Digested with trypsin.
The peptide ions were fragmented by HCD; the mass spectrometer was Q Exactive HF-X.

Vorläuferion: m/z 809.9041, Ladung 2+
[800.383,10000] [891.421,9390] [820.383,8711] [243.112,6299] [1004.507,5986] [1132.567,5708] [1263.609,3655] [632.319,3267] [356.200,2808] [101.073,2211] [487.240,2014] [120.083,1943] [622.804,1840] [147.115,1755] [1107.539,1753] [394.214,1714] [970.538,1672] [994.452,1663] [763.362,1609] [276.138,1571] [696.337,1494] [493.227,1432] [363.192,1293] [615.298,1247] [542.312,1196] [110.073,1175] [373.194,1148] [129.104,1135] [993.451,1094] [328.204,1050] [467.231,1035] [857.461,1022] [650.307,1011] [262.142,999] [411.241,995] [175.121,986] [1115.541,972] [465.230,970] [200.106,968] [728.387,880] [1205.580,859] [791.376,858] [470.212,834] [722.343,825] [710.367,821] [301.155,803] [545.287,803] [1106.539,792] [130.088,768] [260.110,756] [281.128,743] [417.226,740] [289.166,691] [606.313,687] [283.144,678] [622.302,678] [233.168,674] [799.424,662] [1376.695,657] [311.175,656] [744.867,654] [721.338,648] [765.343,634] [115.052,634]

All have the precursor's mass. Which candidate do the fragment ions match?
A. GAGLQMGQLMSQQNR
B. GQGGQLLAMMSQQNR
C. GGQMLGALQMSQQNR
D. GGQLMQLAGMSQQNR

D fits best.

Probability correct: 0.99
Fragment annotation: [(891.421, "y8"), (820.383, "y7"), (243.112, "b3"), (1004.507, "y9"), (1132.567, "y10"), (1263.609, "y11"), (632.319, "y5"), (356.200, "b4"), (101.073, "imm. Q"), (487.240, "b5"), (763.362, "y6"), (615.298, "b6"), (373.194, "int(QLM)"), (328.204, "a4"), (175.121, "y1"), (1115.541, "y10-NH3"), (728.387, "b7"), (470.212, "b5-NH3"), (545.287, "y4"), (260.110, "int(MQ)"), (417.226, "y3"), (289.166, "y2"), (799.424, "b8"), (1376.695, "y12"), (115.052, "b2")]
Another precursor seems to contribute: EPFHLDIDASETDK/2 at m/z 808.89, with y1 147.115, y2 262.142, y3 363.192, y6 650.307, y9 993.451, y10 1106.539